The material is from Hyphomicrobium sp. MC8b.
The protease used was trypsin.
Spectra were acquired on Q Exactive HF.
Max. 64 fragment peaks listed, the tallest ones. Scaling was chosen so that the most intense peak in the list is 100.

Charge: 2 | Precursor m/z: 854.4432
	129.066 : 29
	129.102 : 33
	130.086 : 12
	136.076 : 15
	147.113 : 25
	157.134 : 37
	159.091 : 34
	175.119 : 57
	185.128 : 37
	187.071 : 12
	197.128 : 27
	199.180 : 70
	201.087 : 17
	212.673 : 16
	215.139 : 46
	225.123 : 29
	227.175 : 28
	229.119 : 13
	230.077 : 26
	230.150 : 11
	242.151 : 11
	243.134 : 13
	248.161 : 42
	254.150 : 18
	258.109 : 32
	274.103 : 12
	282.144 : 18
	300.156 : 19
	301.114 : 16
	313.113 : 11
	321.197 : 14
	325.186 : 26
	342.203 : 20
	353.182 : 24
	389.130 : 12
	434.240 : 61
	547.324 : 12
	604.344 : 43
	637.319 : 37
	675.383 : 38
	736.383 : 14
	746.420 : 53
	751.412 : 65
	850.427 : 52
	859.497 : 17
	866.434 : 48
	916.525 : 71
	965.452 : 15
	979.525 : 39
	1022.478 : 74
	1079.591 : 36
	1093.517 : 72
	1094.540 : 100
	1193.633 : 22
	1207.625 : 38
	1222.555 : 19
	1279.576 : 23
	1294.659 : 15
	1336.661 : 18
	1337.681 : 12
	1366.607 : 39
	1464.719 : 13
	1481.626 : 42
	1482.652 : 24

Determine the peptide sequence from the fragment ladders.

The precursor sits at m/z 854.4432 with charge 2+, so the neutral mass is 1706.872 Da.

Start at 19.018 (water plus a proton) and follow the y series from the C-terminus:
y1 147.113: +128.095 = K
y2 248.161: +101.048 = T
y3 434.240: +186.079 = W
y4 547.324: +113.084 = L/I
y5 604.344: +57.020 = G
y6 675.383: +71.039 = A
y7 746.420: +71.037 = A
y8 859.497: +113.077 = L/I
y9 916.525: +57.028 = G
y10 1079.591: +163.066 = Y
y11 1193.633: +114.042 = N
From the final y ion to the full peptide (MH+): 514.25 = a gap, not read here

Result: <gap 514.25>NYGLAAGLWTK, incomplete where a mass is shown. L stands for leucine or isoleucine, which have the same mass.

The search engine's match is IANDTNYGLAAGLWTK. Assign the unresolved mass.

514.25 = IANDT (calculated 514.239)
Calculated mass 1706.863 Da; observed 1706.872 Da.

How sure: confident
Fragment ions: y1-H2O (129.102); y1-NH3 (130.086); Y immonium (136.076); y1 (147.113); a2 (157.134); W immonium (159.091); b2 (185.128); y2-H2O (230.150); internal GLA (242.151); y2 (248.161); b3-NH3 (282.144); internal AND (301.114); y3 (434.240); y4 (547.324); y5 (604.344); y6 (675.383); y7 (746.420); y8 (859.497); y9 (916.525); y10 (1079.591); y11 (1193.633)